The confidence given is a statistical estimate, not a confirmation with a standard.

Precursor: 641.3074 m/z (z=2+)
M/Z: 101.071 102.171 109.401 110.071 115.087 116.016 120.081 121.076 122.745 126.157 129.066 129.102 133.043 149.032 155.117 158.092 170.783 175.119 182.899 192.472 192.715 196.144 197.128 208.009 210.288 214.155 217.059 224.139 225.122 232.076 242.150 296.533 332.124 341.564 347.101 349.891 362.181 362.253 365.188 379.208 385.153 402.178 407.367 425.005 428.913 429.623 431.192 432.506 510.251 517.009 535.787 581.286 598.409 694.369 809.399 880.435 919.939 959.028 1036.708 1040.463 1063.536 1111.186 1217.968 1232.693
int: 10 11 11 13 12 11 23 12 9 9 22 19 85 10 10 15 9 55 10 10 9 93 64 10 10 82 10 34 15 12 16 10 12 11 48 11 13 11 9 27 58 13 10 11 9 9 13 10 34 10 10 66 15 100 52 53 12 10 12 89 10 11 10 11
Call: QLC(cam)ADIAMGFR (0.99)
Formula: C54H88N16O16S2 | Matched intensity: 59% | Bonds covered: 8 of 10 | Protein: SLAM family member 5 (CD84, Q9UIB8) | Position in protein: 210-220 | Measured neutral mass: 1280.600 Da | Order taken from the database: Q1-L2, G9-F10
Identified fragments:
175.119: y1
379.208: y3
510.251: y4
581.286: y5
694.369: y6
809.399: y7
880.435: y8
1040.463: y9
242.150: b2
402.178: b3
158.092: y1-NH3
362.181: y3-NH3
224.139: b2-H2O
225.122: b2-NH3
385.153: b3-NH3
101.071: a1
214.155: a2
232.076: int C(cam)A
347.101: int C(cam)AD
120.081: immonium F
133.043: immonium C(cam)

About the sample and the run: The sample derives from Homo sapiens. Recorded for this sample: clinical group: histologically normal; time: adult; material: platelets; extract: basic reversed-phase peptide fractionation; method: basic reversed-phase fractionation, LTQ Orbitrap Velos; fraction: 24. Proteolysis: trypsin. How were the ions fragmented? By HCD.